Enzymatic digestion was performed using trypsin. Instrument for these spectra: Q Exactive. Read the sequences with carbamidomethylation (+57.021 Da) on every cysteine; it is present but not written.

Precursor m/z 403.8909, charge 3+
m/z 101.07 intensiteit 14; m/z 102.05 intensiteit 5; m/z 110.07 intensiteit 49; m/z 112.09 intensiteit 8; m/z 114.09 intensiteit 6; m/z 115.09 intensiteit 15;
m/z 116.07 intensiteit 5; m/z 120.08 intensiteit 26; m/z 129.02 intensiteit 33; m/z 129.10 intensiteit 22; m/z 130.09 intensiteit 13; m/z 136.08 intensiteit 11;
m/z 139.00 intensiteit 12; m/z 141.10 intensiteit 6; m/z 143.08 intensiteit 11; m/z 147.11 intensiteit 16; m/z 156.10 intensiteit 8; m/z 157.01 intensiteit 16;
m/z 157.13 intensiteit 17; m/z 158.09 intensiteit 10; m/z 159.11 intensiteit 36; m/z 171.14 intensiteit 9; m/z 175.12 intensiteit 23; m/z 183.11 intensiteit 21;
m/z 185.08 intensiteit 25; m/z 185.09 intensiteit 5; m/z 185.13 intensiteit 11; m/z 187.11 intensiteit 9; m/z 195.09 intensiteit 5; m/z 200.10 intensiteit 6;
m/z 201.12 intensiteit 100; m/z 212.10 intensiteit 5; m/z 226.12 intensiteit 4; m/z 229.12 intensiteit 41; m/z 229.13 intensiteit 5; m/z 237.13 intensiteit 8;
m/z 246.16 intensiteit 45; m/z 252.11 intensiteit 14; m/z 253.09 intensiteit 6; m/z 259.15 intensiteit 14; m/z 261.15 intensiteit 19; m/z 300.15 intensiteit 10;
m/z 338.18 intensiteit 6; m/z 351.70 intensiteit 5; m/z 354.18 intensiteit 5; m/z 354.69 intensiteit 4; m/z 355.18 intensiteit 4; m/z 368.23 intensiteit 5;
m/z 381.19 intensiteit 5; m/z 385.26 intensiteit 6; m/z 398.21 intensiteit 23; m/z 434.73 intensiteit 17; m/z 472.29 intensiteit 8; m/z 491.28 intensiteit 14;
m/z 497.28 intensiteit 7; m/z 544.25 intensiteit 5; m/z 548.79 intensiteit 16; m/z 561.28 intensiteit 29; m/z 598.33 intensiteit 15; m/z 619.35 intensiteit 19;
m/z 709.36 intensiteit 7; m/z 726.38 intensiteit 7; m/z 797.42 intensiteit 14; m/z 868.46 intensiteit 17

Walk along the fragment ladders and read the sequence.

The precursor, m/z 403.8909 with charge state 3+, has neutral mass 1208.651 Da.

The y ions, taken from the C-terminus, build up from water plus a proton (19.018):
y1 147.11: +128.09 = K
y2 261.15: +114.04 = N
y3 398.21: +137.06 = H
y4 497.28: +99.07 = V
y5 598.33: +101.05 = T
y6 726.38: +128.05 = Q
y7 797.42: +71.04 = A
y8 868.46: +71.04 = A
Beyond the last y ion, up to the whole peptide (MH+): 341.20 = a gap, left open

Result: [gap 341.20]AAQTVHNK, incomplete where a mass is shown.

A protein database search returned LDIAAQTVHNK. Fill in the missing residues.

LDI accounts for the 341.20 gap (calc. 341.195).
The whole peptide comes to 1208.651 Da, against 1208.651 measured.

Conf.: 0.99
Assignments: [(101.07, "Imm-Q"), (110.07, "Imm-H"), (115.09, "internal-AA-CO"), (129.10, "y1-H2O"), (130.09, "y1-NH3"), (143.08, "internal-AA"), (147.11, "y1"), (157.13, "internal-IA-CO"), (185.13, "internal-IA"), (200.10, "internal-AQ"), (201.12, "a2"), (229.12, "b2"), (237.13, "internal-VH"), (252.11, "internal-HN"), (261.15, "y2"), (300.15, "internal-DIA"), (338.18, "internal-TVH"), (354.69, "y6-H2O++"), (355.18, "y6-NH3++"), (381.19, "y3-NH3"), (398.21, "y3"), (434.73, "y8++"), (491.28, "y9++"), (497.28, "y4"), (548.79, "y10++"), (598.33, "y5"), (709.36, "y6-NH3"), (726.38, "y6"), (797.42, "y7"), (868.46, "y8")]